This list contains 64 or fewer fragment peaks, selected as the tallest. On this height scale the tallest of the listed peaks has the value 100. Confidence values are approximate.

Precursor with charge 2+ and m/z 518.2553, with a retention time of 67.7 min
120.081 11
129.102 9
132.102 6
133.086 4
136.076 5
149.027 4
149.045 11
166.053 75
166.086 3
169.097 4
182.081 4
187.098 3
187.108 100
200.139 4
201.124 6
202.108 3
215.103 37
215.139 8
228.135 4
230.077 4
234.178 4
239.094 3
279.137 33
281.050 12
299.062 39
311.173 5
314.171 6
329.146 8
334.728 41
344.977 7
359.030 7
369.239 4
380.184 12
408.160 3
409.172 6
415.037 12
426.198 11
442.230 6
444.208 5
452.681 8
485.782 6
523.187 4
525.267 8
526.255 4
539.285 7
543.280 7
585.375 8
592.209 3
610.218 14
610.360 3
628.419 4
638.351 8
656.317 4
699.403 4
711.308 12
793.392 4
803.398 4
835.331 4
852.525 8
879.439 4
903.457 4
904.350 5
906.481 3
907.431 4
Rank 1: DVVDNLTLM[Oxidation], probability 0.99
Chemical formula: C43H74N10O17S
Error: +0.6 ppm
Explained intensity: 46%
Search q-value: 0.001
Protein: BRCA1-A complex subunit Abraxas 1 (ABRAXAS1, Q6UWZ7)
Residues: 318-326
Organism: Homo sapiens
Stretches of unproven order: D1-V2, D4-L6
Explained peaks:
a(2) 187.108
y(1) 166.053
b(2) 215.103
y(2) 279.137
y(3) 380.184
y(2)-64 215.139
int. VDN 329.146
int. VDNL 442.230
b(3) 314.171
int. DNLT 444.208
y(7)-18 803.398
y(8)-17 903.457
int. NL-28 200.139
int. DN 230.077
int. NL 228.135

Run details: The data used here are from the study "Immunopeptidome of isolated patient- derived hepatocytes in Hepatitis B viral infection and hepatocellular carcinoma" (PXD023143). The sample was prepared from Homo sapiens. Conditions of this sample: extract: HLA-I bound peptides (immunoprecipitation). Measurement was carried out with no protease digestion. The instrument in this experiment was Orbitrap Fusion Lumos; ions were fragmented by HCD.